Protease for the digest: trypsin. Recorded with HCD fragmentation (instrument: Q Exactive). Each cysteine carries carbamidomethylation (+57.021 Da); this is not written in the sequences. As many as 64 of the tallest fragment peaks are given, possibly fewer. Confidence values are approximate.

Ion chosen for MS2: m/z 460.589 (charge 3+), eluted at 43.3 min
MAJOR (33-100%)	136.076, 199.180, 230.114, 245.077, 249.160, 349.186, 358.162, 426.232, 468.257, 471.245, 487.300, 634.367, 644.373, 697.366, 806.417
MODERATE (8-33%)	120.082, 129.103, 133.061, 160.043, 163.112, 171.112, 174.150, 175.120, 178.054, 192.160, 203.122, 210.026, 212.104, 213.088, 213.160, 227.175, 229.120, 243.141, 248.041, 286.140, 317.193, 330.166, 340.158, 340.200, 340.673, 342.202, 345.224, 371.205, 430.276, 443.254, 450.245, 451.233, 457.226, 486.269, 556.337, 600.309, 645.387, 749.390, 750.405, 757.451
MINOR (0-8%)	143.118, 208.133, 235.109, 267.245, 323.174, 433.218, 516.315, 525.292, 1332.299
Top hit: LIDELVPNKQPN 99%
Modified residues: none | Calculated monoisotopic mass: 1378.7456 Da | Precursor neutral mass: 1378.745 Da | Cleavage: one end was not made by the enzyme | Order taken from the database: L5-V6, K9-Q10
Marked peaks: 358.162 (internal IDE), 468.257 (y4-H2O), 471.245 (b4), 349.186 (y6²⁺), 230.114 (y2), 697.366 (y6), 199.180 (a2), 342.202 (b3), 340.673 (y6-NH3²⁺), 227.175 (b2), 340.200 (internal PNK), 212.104 (y2-H2O), 600.309 (y5), 371.205 (internal NKQ), 133.061 (y1), 443.254 (a4), 486.269 (y4), 213.088 (y2-NH3)